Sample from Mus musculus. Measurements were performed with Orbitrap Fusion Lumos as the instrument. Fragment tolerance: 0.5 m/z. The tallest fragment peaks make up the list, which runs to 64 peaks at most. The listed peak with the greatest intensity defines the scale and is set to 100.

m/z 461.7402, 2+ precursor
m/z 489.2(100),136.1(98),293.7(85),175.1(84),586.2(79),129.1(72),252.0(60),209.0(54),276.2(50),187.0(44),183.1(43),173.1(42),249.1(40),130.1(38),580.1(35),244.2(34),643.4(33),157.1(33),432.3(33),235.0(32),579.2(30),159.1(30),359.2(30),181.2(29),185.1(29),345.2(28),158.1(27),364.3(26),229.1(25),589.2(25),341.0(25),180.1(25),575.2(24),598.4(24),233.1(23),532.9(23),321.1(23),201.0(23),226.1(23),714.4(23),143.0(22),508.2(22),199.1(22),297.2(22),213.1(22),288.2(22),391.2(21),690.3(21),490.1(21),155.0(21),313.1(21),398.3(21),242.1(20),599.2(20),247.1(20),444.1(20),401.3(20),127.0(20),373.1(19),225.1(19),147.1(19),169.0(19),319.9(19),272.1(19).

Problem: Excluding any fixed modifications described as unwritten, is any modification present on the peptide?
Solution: Yes, list ammonia loss on the N-terminus.

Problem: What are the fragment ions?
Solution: 175.1 -> y1, 288.2 -> y2, 345.2 -> y3, 432.3 -> y4, 489.2 -> y5, 586.2 -> y6, 293.7 -> y6++, 643.4 -> y7, 714.4 -> y8, 209.0 -> b2, 157.1 -> y1-H2O, 252.0 -> a3, 490.1 -> y5 isotope

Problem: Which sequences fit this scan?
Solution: (-nh3)-QPAGPGSGIR
P(correct): 99%